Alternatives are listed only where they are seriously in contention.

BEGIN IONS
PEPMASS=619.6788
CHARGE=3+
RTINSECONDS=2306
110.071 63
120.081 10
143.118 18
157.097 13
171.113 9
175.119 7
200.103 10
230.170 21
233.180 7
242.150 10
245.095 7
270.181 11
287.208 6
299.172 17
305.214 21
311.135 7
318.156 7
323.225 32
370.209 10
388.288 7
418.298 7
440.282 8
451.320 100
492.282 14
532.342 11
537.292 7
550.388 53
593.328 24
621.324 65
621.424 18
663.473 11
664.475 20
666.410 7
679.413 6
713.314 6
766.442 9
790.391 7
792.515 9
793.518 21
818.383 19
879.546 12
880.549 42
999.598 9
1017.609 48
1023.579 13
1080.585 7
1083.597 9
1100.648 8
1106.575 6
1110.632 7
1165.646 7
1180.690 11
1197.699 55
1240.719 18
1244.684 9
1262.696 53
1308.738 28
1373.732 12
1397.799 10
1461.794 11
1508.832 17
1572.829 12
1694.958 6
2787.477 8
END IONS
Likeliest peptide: VGLQAQPM[Oxidation]HSELVK[TMTpro], 80%; alternatively VGLQAQP[Oxidation]MHSELVK[TMTpro], 10%; alternatively VGLQAQPMH[Oxidation]SELVK[TMTpro], 5%
Positional isomers that this scan does not fully resolve.
Explained peaks, taking the likeliest candidate:
110.07: immonium H
157.10: b2
270.18: b3
299.17: int(GLQ)
305.21: whole tag
370.21: int(GLQA)
451.32: y1
550.39: y2
663.47: y3
792.52: y4
879.55: y5

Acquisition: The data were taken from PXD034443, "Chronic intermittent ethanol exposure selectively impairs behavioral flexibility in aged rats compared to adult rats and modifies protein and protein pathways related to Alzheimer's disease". The sample derives from Rattus norvegicus. Sample conditions: material: hippocampus; time: young adult (8 weeks old at start); tmt mix: ethanol gavage and water gavage rats; fraction: 18. Enzyme: trypsin. MS instrument: Q Exactive HF.